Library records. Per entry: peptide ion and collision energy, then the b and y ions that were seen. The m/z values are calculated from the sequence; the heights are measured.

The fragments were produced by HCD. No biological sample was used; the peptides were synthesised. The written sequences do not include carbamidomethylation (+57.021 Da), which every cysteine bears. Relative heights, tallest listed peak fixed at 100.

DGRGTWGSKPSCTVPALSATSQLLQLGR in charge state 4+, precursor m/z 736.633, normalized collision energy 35
<peaks>
175.119 = 22 (y1)
232.140 = 32 (y2)
329.157 = 5 (b3)
337.156 = 6 (b6 2+)
345.224 = 36 (y3)
386.178 = 3 (b4)
464.210 = 2 (b13 3+)
473.230 = 2 (b9 2+)
473.283 = 51 (y4)
487.226 = 10 (b5)
565.273 = 2 (b11 2+)
586.367 = 100 (y5)
619.969 = 2 (b18 3+)
645.288 = 8 (b12 2+)
673.305 = 24 (b6)
677.330 = 4 (b20 3+)
695.812 = 18 (b13 2+)
699.451 = 59 (y6)
706.341 = 3 (b21 3+)
730.327 = 15 (b7)
745.346 = 53 (b14 2+)
793.873 = 2 (b15 2+)
817.359 = 26 (b8)
827.510 = 33 (y7)
829.391 = 40 (b16 2+)
885.933 = 13 (b17 2+)
914.542 = 44 (y8)
929.449 = 8 (b18 2+)
945.454 = 25 (b9)
964.968 = 4 (b19 2+)
1015.589 = 29 (y9)
1086.627 = 10 (y10)
1123.037 = 2 (b22 2+)
1173.659 = 11 (y11)
1286.743 = 2 (y12)
1454.833 = 3 (y14)
1489.685 = 7 (b14)
</peaks>

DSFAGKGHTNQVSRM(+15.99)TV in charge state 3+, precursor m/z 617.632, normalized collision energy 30
<peaks>
110.071 = 3 (H immonium)
118.086 = 3 (y1)
203.066 = 25 (b2)
219.134 = 4 (y2)
350.135 = 23 (b3)
400.688 = 9 (b8 2+)
421.172 = 11 (b4)
451.212 = 12 (b9 2+)
475.740 = 2 (y8 2+)
478.193 = 2 (b5)
508.233 = 17 (b10 2+)
522.270 = 4 (y4)
526.264 = 7 (y9 2+)
572.263 = 18 (b11 2+)
594.793 = 2 (y10 2+)
606.288 = 11 (b6)
609.302 = 43 (y5)
621.797 = 9 (b12 2+)
623.304 = 10 (y11 2+)
665.313 = 2 (b13 2+)
687.351 = 8 (y12 2+)
708.371 = 29 (y6)
715.862 = 77 (y13 2+)
743.363 = 11 (b14 2+)
751.381 = 100 (y14 2+)
800.369 = 11 (b8)
824.915 = 44 (y15 2+)
836.429 = 17 (y7)
867.405 = 3 (b16 2+)
901.416 = 3 (b9)
950.472 = 12 (y8)
1015.459 = 2 (b10)
1051.520 = 5 (y9)
</peaks>

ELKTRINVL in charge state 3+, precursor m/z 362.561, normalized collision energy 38
<peaks>
132.102 = 100 (y1)
231.170 = 2 (y2)
243.134 = 11 (b2)
314.692 = 5 (b5 2+)
371.235 = 8 (b6 2+)
628.378 = 14 (b5)
741.462 = 5 (b6)
855.505 = 29 (b7)
</peaks>

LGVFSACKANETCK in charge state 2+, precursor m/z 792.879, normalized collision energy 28
<peaks>
147.113 = 44 (y1)
270.181 = 56 (b3)
307.143 = 40 (y2)
408.191 = 20 (y3)
651.277 = 17 (y5)
658.292 = 100 (y11 2+)
707.826 = 37 (y12 2+)
722.314 = 43 (y6)
736.337 = 40 (y13 2+)
850.409 = 12 (y7)
1010.439 = 57 (y8)
1048.524 = 12 (b10)
1081.476 = 53 (y9)
1168.509 = 50 (y10)
1177.567 = 17 (b11)
1315.577 = 21 (y11)
</peaks>